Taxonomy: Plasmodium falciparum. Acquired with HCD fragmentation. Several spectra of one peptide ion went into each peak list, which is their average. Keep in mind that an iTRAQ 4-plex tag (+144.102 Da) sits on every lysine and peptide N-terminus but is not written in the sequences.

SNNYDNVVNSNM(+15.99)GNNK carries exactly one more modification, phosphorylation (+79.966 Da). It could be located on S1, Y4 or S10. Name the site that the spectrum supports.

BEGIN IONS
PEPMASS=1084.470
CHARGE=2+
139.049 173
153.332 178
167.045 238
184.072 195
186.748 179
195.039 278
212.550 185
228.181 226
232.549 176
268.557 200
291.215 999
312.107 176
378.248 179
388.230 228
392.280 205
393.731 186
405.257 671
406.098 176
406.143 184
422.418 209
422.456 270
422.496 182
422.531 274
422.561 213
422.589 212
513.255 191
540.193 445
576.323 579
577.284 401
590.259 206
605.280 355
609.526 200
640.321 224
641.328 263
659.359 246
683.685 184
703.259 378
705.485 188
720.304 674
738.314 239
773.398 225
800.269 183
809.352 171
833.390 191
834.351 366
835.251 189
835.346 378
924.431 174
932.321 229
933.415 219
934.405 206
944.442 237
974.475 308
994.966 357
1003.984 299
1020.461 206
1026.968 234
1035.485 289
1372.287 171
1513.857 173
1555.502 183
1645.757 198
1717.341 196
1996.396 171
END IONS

The ions b1 at 312.107 and b3 at 540.193 fit S1 and not Y4. Evidence: b3 at 540.193, b4 at 703.259 and b6 at 932.321. Fits S1. Does not fit S10. Modification site S1, peptide S(+79.97)NNYDNVVNSNM(+15.99)GNNK.

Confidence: high, 99%
Ions assigned: 291.22 [y1], 405.26 [y2], 576.32 [y4], 924.43 [y7], 312.11 [b1], 540.19 [b3], 703.26 [b4], 932.32 [b6], 388.23 [y2-NH3], 659.36 [y5-CH4SO], 773.40 [y6-CH4SO], 974.48 [y8-CH4SO], 1020.46 [y8-H2O], 605.28 [b4-H3PO4], 720.30 [b5-H3PO4], 800.27 [b5-H2O], 834.35 [b6-H3PO4], 933.42 [b7-H3PO4], 1035.49 [precursor-H3PO4++], 406.14 [internal SNM(+15.99)G], 835.35 [b6-H3PO4 M+1], 934.41 [b7-H3PO4 M+1]